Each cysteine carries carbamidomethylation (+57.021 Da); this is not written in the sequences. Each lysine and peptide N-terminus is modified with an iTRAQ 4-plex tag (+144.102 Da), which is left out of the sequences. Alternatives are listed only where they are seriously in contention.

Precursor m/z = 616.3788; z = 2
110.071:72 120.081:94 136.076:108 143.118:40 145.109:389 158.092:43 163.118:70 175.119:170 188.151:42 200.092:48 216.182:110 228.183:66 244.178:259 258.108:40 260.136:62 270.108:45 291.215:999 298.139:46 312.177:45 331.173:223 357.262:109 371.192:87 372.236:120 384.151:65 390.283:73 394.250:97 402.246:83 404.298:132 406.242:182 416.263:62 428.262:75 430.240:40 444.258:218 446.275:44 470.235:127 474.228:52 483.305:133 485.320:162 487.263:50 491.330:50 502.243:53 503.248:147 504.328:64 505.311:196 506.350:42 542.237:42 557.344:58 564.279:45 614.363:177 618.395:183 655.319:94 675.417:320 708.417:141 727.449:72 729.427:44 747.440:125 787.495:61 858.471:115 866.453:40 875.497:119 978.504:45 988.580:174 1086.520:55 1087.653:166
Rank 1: VIQEIVDK
Confidence: 99%
Bond coverage: 7 of 7
Order not shown by the fragments: none
Peak assignments: 291.215 = y1, 145.109 = cleaved tag, 244.178 = b1, 505.311 = y3, 618.395 = y4, 406.242 = y2, 614.363 = b4, 988.580 = y7, 485.320 = b3, 747.440 = y5, 875.497 = y6, 858.471 = y6-NH3, 216.182 = a1, 357.262 = b2, 371.192 = internal IQE, 727.449 = b5, 729.427 = y5-H2O, 258.108 = internal QE

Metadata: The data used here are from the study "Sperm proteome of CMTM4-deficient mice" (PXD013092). organism=Mus musculus. The sample: material: sperm; itraq mix: Cmtm4 knockout and wild type. Digestion was done with trypsin. Measurements were performed with Q Exactive as the instrument.